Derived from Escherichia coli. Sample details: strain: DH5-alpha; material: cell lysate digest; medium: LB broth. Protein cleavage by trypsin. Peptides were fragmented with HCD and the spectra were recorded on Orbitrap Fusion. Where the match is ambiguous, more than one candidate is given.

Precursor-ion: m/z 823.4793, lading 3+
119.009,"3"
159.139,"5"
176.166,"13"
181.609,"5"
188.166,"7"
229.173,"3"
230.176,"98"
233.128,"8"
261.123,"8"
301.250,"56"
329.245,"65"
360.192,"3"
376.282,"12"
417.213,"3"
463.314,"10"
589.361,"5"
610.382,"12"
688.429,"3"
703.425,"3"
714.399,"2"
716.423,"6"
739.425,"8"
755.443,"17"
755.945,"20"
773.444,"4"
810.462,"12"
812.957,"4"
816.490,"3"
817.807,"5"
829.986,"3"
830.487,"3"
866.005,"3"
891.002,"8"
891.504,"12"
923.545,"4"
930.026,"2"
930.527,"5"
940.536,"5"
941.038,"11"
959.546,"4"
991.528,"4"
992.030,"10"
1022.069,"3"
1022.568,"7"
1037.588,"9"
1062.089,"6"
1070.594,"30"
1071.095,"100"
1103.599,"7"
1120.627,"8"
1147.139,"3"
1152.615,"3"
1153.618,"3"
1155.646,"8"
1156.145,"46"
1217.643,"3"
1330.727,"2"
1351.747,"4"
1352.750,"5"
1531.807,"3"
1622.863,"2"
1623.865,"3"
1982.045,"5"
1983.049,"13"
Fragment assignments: 301.250 a1; 329.245 b1; 360.192 int PYV; 376.282 y1; 417.213 int PYVG; 463.314 y2; 589.361 b3; 610.382 y3; 688.429 b4; 716.423 b9++; 739.425 y4; 755.443 y9++; 755.945 y9++ isotope; 773.444 b10++; 810.462 y5; 812.957 y10++; 817.807 prec-NH3+++; 829.986 b11++; 830.487 b11++ isotope; 891.002 y12++; 891.504 y12++ isotope; 923.545 y6; 930.026 b13++; 940.536 y13++; 959.546 b7; 1022.069 y14++; 1037.588 y7; 1062.089 y15-NH3++; 1070.594 y15++; 1152.615 y8; 1153.618 y8 isotope
ID: [+229.1629]-VPYVGVDK[+229.1629]DNLAEFSK[+229.1629] (prob. 99%)
Modifications: a TMT 6/10/11-plex tag on the N-terminus, a TMT 6/10/11-plex tag on K8 and a TMT 6/10/11-plex tag on K16; Formula: C105[13C]12H185N22[15N]3O32; Calculated mass: 2467.3931 Da; Error: +9.3 ppm; Bonds covered: 14 of 15; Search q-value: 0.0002; Taxon: Escherichia coli; Observed mass: 2467.416 Da; Order not shown by the fragments: G5-V6